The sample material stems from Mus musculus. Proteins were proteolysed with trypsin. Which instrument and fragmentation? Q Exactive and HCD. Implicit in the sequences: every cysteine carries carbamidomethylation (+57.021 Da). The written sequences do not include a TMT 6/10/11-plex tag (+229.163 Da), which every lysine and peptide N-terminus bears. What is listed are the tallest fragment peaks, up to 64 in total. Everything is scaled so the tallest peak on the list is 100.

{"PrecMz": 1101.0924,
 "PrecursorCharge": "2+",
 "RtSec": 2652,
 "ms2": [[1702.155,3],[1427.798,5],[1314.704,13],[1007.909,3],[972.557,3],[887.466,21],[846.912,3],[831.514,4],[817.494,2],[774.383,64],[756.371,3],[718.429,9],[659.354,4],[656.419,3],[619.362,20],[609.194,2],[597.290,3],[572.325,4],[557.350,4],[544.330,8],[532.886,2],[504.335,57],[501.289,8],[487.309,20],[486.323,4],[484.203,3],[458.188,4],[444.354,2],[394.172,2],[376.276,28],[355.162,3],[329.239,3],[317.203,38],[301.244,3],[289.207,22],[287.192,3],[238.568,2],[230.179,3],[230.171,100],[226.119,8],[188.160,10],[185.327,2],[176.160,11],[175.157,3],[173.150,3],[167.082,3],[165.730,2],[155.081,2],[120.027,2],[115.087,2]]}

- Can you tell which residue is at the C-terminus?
  Lysine (K)

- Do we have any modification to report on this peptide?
  Modifications to report: none.

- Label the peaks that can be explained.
  internal PQ 226.119, whole tag 230.171, a1+ 289.207, b1+ 317.203, internal PQE 355.162, y1+ 376.276, internal PSASD 458.188, internal PQEE 484.203, y2-H2O+ 486.323, y2-NH3+ 487.309, b3+ 501.289, y2+ 504.335, a4+ 544.330, b4+ 572.325, internal PQEEL 597.290, y3+ 619.362, b5+ 659.354, y4+ 718.429, b6-H2O+ 756.371, b6+ 774.383, y5+ 831.514, b7+ 887.466, y9+ 1314.704, y10+ 1427.798

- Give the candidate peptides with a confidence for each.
  - SPSASDLPQEELVDQK	99%